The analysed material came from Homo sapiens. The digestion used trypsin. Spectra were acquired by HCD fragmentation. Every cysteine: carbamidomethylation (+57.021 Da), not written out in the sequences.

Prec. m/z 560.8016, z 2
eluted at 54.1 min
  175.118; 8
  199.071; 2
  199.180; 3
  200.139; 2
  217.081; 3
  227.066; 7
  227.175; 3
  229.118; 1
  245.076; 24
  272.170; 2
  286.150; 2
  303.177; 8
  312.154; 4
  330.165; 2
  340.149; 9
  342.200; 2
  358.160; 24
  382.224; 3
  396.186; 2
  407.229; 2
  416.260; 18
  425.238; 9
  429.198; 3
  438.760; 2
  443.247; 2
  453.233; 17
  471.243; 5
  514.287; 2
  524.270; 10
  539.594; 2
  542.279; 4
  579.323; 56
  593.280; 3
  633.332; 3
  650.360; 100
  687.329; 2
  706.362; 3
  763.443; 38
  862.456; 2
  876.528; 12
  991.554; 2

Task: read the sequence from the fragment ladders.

The precursor m/z of 560.8016 at charge 2+ translates to a neutral mass of 1119.589 Da.

Take water plus a proton (19.018) as the start and read the y series from the C-terminus:
y1 175.118: +156.100 = R
y2 303.177: +128.059 = Q
y3 416.260: +113.083 = L/I
y4 579.323: +163.063 = Y
y5 650.360: +71.037 = A
y6 763.443: +113.083 = L/I
y7 876.528: +113.085 = L/I
y8 991.554: +115.026 = D
Intact peptide (MH+) less the final y ion: 129.04 = a mass that would fit E

b ions, from the N-terminus, starting at a proton (1.007):
b2 245.076: +244.069 = perhaps D + E, or M(+15.99) + P (order unknown)
b3 358.160: +113.084 = L/I
b4 471.243: +113.083 = L/I
b5 542.279: +71.036 = A

So far the sequence reads <gap 129.04>DLLAYLQR, with masses in place of the unread parts. Read L as L or I.

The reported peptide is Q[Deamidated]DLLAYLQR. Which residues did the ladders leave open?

129.04 Da is Q[Deamidated], whose residues add up to 129.043.
The whole peptide comes to 1119.592 Da, against 1119.589 measured.

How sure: high
Ion assignments: y(1) 175.118, int LL-28 199.180, a(2) 217.081, b(2)-18 227.066, int LL 227.175, int DL 229.118, b(2) 245.076, y(2)-17 286.150, y(2) 303.177, a(3) 330.165, b(3)-18 340.149, int DLL 342.200, b(3) 358.160, y(6)(2+) 382.224, y(3) 416.260, a(4) 443.247, b(4)-18 453.233, b(4) 471.243, a(5) 514.287, b(5)-18 524.270, b(5) 542.279, y(4) 579.323, y(5)-17 633.332, y(5) 650.360, b(6)-18 687.329, y(6) 763.443, y(7) 876.528, y(8) 991.554